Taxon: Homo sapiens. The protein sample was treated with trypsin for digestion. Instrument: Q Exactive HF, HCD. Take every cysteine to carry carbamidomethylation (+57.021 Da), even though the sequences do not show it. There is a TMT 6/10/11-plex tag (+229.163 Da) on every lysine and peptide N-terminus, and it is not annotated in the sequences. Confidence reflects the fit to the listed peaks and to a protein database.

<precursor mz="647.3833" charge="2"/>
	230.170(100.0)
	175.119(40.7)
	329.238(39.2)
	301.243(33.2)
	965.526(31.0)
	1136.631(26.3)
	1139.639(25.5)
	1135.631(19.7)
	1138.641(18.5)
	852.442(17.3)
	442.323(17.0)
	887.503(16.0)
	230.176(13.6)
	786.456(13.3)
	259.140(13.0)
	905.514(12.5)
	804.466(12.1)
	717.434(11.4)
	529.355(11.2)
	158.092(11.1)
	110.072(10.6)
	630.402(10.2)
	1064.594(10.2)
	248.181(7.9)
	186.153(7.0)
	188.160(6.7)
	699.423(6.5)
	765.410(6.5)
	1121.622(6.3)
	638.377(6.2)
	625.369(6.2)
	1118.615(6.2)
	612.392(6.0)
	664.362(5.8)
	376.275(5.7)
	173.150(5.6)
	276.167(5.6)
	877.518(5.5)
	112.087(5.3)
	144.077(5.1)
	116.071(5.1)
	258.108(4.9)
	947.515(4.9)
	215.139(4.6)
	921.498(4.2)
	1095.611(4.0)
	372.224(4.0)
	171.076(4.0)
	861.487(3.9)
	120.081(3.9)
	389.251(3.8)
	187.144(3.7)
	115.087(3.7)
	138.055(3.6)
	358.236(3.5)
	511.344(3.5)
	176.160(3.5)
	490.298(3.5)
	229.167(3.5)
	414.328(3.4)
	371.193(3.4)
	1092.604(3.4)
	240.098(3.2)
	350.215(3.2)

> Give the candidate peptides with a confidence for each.
VLSTSSTLTR
Probability correct: 0.99

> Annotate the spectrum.
y1 (175.119), y2 (276.167), y3 (389.251), y4 (490.298), y6 (664.362), y7 (765.410), y8 (852.442), y9 (965.526), b1 (329.238), b2 (442.323), b3 (529.355), b4 (630.402), b5 (717.434), b6 (804.466), b7 (905.514), y1-17 (158.092), y2-17 (259.140), y3-17 (372.224), y9-18 (947.515), b3-18 (511.344), b4-18 (612.392), b5-18 (699.423), b6-18 (786.456), b7-18 (887.503), a1 (301.243), a2 (414.328), a7 (877.518), precursor-18^2 (638.377), int. TL-28 (187.144), int. TL (215.139), imm R-17 (112.087), cleaved tag (230.170)

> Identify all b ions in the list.
b1, b2, b3, b4, b5, b6 and b7.